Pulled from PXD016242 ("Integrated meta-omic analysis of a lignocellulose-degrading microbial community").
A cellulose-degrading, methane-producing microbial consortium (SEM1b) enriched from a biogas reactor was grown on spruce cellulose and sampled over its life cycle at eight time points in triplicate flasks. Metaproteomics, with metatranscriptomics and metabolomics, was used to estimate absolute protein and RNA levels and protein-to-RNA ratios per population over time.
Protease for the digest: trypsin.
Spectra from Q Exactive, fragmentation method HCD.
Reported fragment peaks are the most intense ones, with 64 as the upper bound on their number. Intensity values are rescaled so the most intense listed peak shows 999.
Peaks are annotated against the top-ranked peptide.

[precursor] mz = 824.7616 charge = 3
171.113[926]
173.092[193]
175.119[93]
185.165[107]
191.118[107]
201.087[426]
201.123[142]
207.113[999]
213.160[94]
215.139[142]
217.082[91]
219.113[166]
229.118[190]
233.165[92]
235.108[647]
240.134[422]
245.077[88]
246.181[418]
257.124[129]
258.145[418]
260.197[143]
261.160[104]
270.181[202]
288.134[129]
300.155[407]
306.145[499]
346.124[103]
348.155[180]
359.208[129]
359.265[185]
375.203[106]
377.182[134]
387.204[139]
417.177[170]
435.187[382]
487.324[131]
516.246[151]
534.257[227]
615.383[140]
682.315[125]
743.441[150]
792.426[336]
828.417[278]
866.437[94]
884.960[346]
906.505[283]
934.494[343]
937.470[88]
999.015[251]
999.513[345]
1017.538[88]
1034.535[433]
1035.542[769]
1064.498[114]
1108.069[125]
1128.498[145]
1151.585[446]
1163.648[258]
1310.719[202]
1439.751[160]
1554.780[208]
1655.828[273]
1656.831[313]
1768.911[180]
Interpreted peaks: {"y2 +VK": 246.181, "y3 +I": 359.265, "y4 +Q": 487.324, "y5 +Q": 615.383, "y6 +Q": 743.441, "y7 +Y": 906.505, "y8 +Q(deam)": 1035.542, "y9 +K": 1163.648, "y10 +F": 1310.719, "y11 +E": 1439.751, "y12 +D": 1554.780, "y13 +T": 1655.828, "y13(2+)": 828.417, "y14 +L": 1768.911, "y14(2+)": 884.960, "y15(2+) +V": 934.494, "y16(2+) +E": 999.015, "y17(2+) +A": 1034.535, "y18(2+) +F": 1108.069, "y19(2+) +S": 1151.585, "b2 +AV": 171.113, "b3 +S": 258.145, "b3-H2O": 240.134, "b4-H2O": 387.204, "int. AE-CO": 173.092, "int. VL-CO": 185.165, "int. FA-CO": 191.118, "int. AE": 201.087, "int. EV-CO": 201.123, "int. SF-CO": 207.113, "int. VL": 213.160, "int. LT": 215.139, "int. TD": 217.082, "int. FA": 219.113, "int. EV": 229.118, "int. SF": 235.108, "int. DE": 245.077, "int. QQ": 257.124, "int. SFA-H2O": 288.134, "int. AEV": 300.155, "int. SFA": 306.145, "int. TDE": 346.124, "int. FAE": 348.155, "int. SFAE": 435.187, "int. EFKQ(deam)": 534.257, "y16(2+) isotope": 999.513, "y13 isotope": 1656.831}
ID: AVSFAEVLTDEFKQ(deam)YQQQIVK
Estimated probability: 99%
Precursor error: +1.8 ppm | Share of listed intensity explained: 85% | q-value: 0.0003 | From protein: Serine hydroxymethyltransferase (glyA, A3DEB1) | Taxon: Acetivibrio thermocellus | Neutral mass: 2471.263 Da | Order not fixed by the main ion series: A1-V2, V20-K21